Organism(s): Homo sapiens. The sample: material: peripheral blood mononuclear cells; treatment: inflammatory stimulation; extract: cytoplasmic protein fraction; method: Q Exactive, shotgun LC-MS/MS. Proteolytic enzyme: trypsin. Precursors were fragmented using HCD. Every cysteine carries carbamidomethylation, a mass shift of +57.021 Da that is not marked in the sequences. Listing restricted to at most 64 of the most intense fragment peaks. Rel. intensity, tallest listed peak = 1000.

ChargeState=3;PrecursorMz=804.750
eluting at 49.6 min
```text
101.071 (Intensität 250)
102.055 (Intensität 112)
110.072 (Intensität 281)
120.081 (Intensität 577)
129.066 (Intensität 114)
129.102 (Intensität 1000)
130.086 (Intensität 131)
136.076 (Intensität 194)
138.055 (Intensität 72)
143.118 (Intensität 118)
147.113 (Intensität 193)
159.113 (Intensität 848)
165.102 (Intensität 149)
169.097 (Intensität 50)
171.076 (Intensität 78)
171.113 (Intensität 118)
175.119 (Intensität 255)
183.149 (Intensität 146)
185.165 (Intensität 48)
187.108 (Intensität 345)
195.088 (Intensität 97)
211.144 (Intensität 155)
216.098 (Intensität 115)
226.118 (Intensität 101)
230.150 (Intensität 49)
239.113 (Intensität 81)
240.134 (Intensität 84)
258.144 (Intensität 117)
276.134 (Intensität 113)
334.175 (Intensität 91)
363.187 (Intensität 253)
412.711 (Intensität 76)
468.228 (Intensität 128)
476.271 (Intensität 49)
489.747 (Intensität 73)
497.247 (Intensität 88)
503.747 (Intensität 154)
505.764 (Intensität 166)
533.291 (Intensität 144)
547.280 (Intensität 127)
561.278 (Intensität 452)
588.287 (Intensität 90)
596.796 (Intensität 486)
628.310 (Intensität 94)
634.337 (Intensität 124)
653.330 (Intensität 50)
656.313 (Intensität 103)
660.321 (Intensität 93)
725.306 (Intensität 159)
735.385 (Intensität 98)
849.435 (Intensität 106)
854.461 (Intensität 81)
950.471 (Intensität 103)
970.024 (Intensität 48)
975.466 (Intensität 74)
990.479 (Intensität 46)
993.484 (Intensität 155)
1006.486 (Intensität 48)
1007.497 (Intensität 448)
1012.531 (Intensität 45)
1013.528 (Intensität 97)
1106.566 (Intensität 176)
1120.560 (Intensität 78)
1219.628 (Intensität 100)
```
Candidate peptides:
1) SVFQGHVTHQALVGTNTTGISEK with an M+1 precursor: 90%
PTMs: none
Share of listed intensity explained: 72%
From protein: Interferon-induced protein 44 (IFI44, Q8TCB0)
Organism: Homo sapiens
Fragment matches: Imm-Q = 101.07; Imm-E = 102.06; Imm-H = 110.07; Imm-F = 120.08; y1-H2O = 129.10; y1-NH3 = 130.09; internal GI-CO = 143.12; y1 = 147.11; a2 = 159.11; b2-H2O = 169.10; internal GI = 171.11; b2 = 187.11; internal GH = 195.09; internal TN = 216.10; internal TH = 239.11; y2-H2O = 258.14; internal FQ = 276.13; b3 = 334.18; y3 = 363.19; y4 = 476.27; b9 2+ = 497.25; y5 = 533.29; b10 2+ = 561.28; b11-NH3 2+ = 588.29; b11 2+ = 596.80; y6 = 634.34; b12 2+ = 653.33; b6 = 656.31; y7 = 735.39; y8 = 849.44; y9 = 950.47; b9-H2O = 975.47; y10-NH3 = 990.48; b9 = 993.48; y10 = 1007.50; y11 = 1106.57